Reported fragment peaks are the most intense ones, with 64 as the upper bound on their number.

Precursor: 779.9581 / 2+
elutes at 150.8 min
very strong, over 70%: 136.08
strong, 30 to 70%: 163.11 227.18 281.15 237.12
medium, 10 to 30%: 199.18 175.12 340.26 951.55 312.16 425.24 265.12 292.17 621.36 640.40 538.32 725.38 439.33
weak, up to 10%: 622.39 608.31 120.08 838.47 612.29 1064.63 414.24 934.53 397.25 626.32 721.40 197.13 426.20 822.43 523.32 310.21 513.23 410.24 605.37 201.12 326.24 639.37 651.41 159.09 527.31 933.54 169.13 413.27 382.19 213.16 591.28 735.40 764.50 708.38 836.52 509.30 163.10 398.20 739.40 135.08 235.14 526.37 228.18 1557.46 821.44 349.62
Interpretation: LLIVSNPVDILTYV - 0.98
Modified residues: none | Elemental formula: C74H123N15O21 | Monoisotopic mass: 1557.9018 Da | Matched intensity: 63% | Cleavages seen: 10 of 13 | Measured neutral mass: 1557.902 Da | Cleavage: one end was not made by the enzyme | Stretches of unproven order: P7-V8, Y13-V14
Assigned peaks:
281.15	y2
382.19	y3
227.18	b2
340.26	b3
439.33	b4
526.37	b5
640.40	b6
836.52	b8
951.55	b9
1064.63	b10
622.39	b6-H2O
933.54	b9-H2O
934.53	b9-NH3
199.18	a2
169.13	internal-PV-CO
197.13	internal-PV
213.16	internal-IV
237.12	internal-TY-CO
265.12	internal-TY
312.16	internal-PVD
326.24	internal-LIV
398.20	internal-VSNP
414.24	internal-IVSN
425.24	internal-PVDI
426.20	internal-NPVD
538.32	internal-PVDIL
639.37	internal-PVDILT
136.08	imm Y
228.18	b2+i

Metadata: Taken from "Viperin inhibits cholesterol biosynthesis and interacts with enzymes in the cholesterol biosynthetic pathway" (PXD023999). Derived from Homo sapiens. The sample: strain: HEK293T; material: cells; genotype: 3x-FLAG-viperin overexpression; treatment: anti-FLAG pull-down; extract: anti-FLAG immunoprecipitation. The protease used was trypsin. Mass spectrometer Orbitrap Fusion, fragmentation HCD.